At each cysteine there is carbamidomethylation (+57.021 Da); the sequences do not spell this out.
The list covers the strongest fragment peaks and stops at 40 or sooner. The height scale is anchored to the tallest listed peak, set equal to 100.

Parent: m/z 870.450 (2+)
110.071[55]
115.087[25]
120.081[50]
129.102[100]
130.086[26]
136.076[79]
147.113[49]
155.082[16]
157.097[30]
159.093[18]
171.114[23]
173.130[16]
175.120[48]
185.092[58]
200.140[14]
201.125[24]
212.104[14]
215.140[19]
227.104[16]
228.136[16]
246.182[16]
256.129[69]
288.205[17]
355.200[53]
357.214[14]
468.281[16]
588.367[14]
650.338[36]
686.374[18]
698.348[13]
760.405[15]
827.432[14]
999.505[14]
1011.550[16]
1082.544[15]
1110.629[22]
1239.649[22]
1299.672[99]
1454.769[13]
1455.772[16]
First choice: SPTSQEVM[+31.9898]FLTIQVK
Match confidence: 90%
Mods: dioxidation on M8
Intensity explained: 37%
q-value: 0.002
Protein match: Alpha-2-macroglobulin (A2M, Q7SIH1)
Protein's organism: Bos taurus
Labelled peaks:
110.071[55] "unassigned"
115.087[25] "unassigned"
120.081[50] "immonium F"
129.102[100] "y1-H2O"
130.086[26] "y1-NH3"
136.076[79] "unassigned"
147.113[49] "y1"
155.082[16] "unassigned"
157.097[30] "a2"
159.093[18] "unassigned"
171.114[23] "unassigned"
173.130[16] "unassigned"
175.120[48] "unassigned"
185.092[58] "b2"
200.140[14] "unassigned"
201.125[24] "unassigned"
212.104[14] "unassigned"
215.140[19] "unassigned"
227.104[16] "unassigned"
228.136[16] "unassigned"
246.182[16] "y2"
256.129[69] "unassigned"
288.205[17] "unassigned"
355.200[53] "unassigned"
357.214[14] "y3-NH3"
468.281[16] "unassigned"
588.367[14] "y5"
650.338[36] "unassigned"
686.374[18] "unassigned"
698.348[13] "unassigned"
760.405[15] "unassigned"
827.432[14] "unassigned"
999.505[14] "unassigned"
1011.550[16] "y8"
1082.544[15] "unassigned"
1110.629[22] "y9"
1239.649[22] "y10"
1299.672[99] "unassigned"
1454.769[13] "y12"
1455.772[16] "y12 iso1"

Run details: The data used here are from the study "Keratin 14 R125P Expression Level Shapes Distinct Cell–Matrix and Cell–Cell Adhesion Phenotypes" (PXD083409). Source organism: Homo sapiens. The sample: material: integrin adhesion complexes from keratinocytes; time: 72 h culture; extract: DTBP-crosslinked integrin adhesion complex isolation, in-gel trypsin digestion. The digesting enzyme was trypsin. Spectra were acquired on Q Exactive HF.